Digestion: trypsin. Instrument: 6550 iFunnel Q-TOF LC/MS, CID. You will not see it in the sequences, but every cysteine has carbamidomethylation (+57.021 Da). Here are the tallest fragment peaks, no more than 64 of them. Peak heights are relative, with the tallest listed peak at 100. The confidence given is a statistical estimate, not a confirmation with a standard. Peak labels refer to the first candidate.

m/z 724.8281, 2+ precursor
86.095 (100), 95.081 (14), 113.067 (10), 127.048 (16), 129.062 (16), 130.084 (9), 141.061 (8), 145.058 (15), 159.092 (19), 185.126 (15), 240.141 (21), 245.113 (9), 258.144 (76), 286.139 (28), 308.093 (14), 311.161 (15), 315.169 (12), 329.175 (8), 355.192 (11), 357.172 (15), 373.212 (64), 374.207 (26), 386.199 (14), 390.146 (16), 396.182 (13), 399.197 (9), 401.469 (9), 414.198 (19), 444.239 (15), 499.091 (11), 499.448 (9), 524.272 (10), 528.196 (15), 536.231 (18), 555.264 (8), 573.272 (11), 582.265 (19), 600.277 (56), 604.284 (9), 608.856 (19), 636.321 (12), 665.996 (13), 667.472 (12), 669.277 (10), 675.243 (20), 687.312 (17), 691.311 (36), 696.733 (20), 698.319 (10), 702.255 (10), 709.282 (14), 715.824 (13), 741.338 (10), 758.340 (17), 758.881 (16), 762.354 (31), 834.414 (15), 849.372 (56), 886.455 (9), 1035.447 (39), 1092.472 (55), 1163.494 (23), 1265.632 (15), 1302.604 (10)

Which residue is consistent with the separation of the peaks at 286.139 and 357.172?
Delta = 71.033; match: alanine (A) (residue mass 71.037).

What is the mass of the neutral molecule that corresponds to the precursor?
From (m/z − 1.00728) × 2 we get 1447.642 Da.

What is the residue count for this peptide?
It contains 14 residues.

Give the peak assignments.
373.21 [y(3)], 444.24 [y(4)], 604.28 [y(5)], 691.31 [y(6)], 762.35 [y(7)], 849.37 [y(8)], 1035.45 [y(9)], 1092.47 [y(10)], 1163.49 [y(11)], 582.27 [y(11)^2], 286.14 [b(3)], 357.17 [b(4)], 414.20 [b(5)], 600.28 [b(6)], 687.31 [b(7)], 758.34 [b(8)], 130.08 [y(1)-NH3], 355.19 [y(3)-H2O], 396.18 [b(5)-H2O], 258.14 [a(3)], 715.82 [precursor-H2O^2], 185.13 [int LA], 390.15 [int ASCA], 86.10 [Imm-L/I], 159.09 [Imm-W]

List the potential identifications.
#1 N[Deamidated]GLAGWSASCAPEK | near certain

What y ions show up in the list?
y3, y4, y5, y6, y7, y8, y9, y10 and y11.

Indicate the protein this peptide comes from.
Epidermis-specific secreted glycoprotein EP1 (L484_018654, W9RZ25, Morus notabilis), residues 336 to 349; number of other genes with the same peptide: 1.